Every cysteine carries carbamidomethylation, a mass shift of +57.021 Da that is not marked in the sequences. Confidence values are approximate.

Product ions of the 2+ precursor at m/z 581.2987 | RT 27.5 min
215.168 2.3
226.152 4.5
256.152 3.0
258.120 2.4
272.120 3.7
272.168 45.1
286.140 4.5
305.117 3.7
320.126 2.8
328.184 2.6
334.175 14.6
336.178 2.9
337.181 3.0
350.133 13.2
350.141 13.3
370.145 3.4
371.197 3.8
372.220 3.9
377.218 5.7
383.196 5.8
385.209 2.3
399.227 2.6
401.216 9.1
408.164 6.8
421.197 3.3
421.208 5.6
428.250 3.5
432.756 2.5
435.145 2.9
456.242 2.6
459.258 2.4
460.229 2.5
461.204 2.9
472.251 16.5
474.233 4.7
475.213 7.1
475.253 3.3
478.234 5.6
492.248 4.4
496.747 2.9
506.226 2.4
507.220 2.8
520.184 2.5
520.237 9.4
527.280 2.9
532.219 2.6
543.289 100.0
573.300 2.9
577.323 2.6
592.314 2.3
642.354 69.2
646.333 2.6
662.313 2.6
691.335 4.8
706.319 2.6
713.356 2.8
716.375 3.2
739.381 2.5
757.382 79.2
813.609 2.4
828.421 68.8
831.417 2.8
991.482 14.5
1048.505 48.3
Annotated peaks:
mz,ion
272.168,y2
401.216,y3
472.251,y4
543.289,y5
642.354,y6
757.382,y7
828.421,y8
991.482,y9
1048.505,y10
334.175,b3
520.237,b5
739.381,y7-18
492.248,a5
286.140,int. ADV
350.133,int. YAD
ID: LGYADVAAEPR, almost certain
Monoisotopic mass: 1160.5826 Da
Bonds covered: 9 of 10
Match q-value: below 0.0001
Protein match: Translocation and assembly module subunit TamA (CCNA_01675, A0A0H3C7Z3)
Residues: 159-169
Order not shown by the fragments: P10-R11

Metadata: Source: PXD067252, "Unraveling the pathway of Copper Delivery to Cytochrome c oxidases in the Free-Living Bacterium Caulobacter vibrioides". Material from Caulobacter vibrioides NA1000 was analysed. Sample conditions: strain: NA1000; material: whole cells. Digest: trypsin. Instrument used: timsTOF Pro.